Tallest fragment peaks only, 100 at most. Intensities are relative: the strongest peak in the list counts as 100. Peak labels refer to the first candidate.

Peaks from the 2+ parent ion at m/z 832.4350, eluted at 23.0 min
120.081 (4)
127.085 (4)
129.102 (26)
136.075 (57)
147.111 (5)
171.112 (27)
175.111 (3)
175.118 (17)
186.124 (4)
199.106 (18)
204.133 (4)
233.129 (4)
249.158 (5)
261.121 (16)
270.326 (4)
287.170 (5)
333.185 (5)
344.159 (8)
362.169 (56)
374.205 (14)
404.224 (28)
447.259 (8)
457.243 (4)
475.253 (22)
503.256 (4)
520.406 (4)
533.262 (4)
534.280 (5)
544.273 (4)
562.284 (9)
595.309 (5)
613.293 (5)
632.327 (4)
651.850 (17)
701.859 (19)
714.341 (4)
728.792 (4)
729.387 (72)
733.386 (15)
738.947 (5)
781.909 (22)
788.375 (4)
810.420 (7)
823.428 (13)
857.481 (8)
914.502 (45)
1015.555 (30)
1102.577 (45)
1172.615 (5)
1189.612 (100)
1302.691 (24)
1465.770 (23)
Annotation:
ion	m/z
imm. Y	136.075
a2	171.112
y1	175.118
internal GK	186.124
b2	199.106
internal PY-CO	233.129
internal PY	261.121
internal TGK	287.170
y3	333.185
b3-H2O	344.159
b3	362.169
internal PYL	374.205
y4	404.224
a4	447.259
b4-H2O	457.243
b4	475.253
y5	533.262
b5-H2O	544.273
b5	562.284
y12²⁺	595.309
y6	632.327
y13²⁺	651.850
y7	729.387
y14²⁺	733.386
y15²⁺	781.909
precursor-H2O²⁺	823.428
y8	857.481
y9	914.502
y10	1015.555
y11	1102.577
y12	1189.612
y13	1302.691
y14	1465.770
Shortlist:
1. TPYLSSTGKPVEAGTR (high)
Mods: none
Precursor error: -1.4 ppm
Explained intensity: 86%
Backbone bonds with an ion: 14 of 15
From protein: Uncharacterized protein (PTTT1_LOCUS44547, A0A8J9TKQ0)
Protein positions: 50-65
Taxon: Phaeodactylum tricornutum
Precursor neutral mass: 1662.855 Da

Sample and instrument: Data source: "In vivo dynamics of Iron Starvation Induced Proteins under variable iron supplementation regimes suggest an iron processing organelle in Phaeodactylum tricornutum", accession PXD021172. Sample: Phaeodactylum tricornutum. The sample: material: cells. Enzymatic digestion was performed using trypsin. Acquisition instrument: Q Exactive Plus.